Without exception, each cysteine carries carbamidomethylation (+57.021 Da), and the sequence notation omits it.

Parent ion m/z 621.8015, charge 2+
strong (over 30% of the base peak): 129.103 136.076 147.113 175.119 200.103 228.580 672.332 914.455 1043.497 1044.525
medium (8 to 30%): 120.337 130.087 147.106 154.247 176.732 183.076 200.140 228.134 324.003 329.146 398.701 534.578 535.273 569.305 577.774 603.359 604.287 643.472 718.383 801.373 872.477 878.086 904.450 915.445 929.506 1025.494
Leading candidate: AQELEHSDSVK
ID confidence: almost certain
Modified residues: none
Intensity explained: 49%
Bond coverage: 6 of 10
Residues whose order the peaks leave open: A1-Q2, S7-V10
Annotated peaks: y1-H2O (129.103), y1-NH3 (130.087), y1 (147.113), b2-NH3 (183.076), b2 (200.103), b3 (329.146), y5 (535.273), y10-NH3^2 (577.774), y6 (672.332), y7 (801.373), y8 (914.455), y9-H2O (1025.494), y9 (1043.497)

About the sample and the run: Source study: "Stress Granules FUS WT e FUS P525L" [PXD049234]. The sample was sourced from Homo sapiens. The study characterises the protein content of stress granules in a neural human cell model carrying wild-type FUS or the ALS-linked FUS P525L mutant. Stress granules induced by arsenite were immunoprecipitated through GFP-tagged G3BP1, with beads-only controls, in triplicate. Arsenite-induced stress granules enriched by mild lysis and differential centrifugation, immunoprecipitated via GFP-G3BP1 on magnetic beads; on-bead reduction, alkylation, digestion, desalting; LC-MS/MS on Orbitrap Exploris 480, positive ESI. Recorded for this sample: material: stress granule immunoprecipitate; genotype: FUS P525L; treatment: anti-GFP pull-down (GFP-G3BP1); stress: sodium arsenite 0.5 mM. The peptides result from digestion with trypsin. These are HCD spectra acquired on Orbitrap Exploris 480.